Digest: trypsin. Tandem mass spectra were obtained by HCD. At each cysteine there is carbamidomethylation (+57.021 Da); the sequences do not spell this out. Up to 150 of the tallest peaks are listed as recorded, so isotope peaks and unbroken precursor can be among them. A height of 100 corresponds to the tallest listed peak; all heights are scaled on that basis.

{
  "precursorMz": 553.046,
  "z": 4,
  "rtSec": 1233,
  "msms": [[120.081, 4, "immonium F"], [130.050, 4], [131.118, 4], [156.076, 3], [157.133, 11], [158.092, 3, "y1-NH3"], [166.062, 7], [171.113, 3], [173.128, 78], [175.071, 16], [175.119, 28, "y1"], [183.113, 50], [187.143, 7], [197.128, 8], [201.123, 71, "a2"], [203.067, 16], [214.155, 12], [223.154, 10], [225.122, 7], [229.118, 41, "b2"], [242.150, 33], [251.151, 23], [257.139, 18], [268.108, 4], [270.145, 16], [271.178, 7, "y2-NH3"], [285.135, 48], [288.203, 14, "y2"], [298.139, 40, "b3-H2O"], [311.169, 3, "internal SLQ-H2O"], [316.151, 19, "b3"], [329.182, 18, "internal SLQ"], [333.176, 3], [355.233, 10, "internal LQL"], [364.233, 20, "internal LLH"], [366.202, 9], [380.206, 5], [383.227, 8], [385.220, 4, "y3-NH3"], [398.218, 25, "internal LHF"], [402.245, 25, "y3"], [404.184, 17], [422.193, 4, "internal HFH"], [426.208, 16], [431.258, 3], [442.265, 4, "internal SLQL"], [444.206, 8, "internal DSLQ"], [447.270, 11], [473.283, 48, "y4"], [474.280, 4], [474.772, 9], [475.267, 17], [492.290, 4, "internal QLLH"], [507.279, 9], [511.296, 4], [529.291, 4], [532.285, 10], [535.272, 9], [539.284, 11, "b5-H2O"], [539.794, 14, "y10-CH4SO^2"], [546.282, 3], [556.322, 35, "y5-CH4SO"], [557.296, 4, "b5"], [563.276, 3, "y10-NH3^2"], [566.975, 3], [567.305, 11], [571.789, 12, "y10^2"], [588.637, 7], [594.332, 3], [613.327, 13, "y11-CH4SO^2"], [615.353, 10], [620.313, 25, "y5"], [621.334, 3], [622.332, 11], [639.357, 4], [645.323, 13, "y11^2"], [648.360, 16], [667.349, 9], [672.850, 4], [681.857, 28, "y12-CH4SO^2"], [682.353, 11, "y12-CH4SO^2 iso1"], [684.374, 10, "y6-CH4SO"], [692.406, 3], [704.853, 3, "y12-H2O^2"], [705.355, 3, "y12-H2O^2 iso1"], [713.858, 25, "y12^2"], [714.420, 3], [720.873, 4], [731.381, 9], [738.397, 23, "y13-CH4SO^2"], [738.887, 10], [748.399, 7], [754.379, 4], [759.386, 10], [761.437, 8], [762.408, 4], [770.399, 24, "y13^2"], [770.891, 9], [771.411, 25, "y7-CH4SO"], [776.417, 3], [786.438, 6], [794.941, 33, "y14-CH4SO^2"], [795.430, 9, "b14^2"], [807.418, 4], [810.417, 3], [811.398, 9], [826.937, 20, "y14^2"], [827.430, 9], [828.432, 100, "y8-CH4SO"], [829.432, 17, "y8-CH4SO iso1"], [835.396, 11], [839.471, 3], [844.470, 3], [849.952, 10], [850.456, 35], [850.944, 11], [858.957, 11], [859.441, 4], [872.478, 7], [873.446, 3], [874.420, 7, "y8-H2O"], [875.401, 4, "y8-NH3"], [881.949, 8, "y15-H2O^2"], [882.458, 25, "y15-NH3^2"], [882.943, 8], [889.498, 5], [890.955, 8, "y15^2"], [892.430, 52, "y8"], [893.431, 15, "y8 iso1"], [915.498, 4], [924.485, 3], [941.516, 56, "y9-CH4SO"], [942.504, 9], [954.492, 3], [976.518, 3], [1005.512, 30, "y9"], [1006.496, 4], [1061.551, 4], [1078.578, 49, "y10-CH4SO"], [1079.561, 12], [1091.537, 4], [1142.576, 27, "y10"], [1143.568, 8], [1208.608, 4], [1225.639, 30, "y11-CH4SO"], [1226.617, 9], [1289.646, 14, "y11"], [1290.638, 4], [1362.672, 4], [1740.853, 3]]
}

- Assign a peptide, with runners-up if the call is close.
  - LDSLQLLHFHLGSQM[+15.9949]ANIR (prob. 0.99)

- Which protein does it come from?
  Biosynthetic arginine decarboxylase (speA, Q8XCX9), residues 263 to 281.

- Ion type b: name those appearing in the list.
  b2, b3, b5 and b14.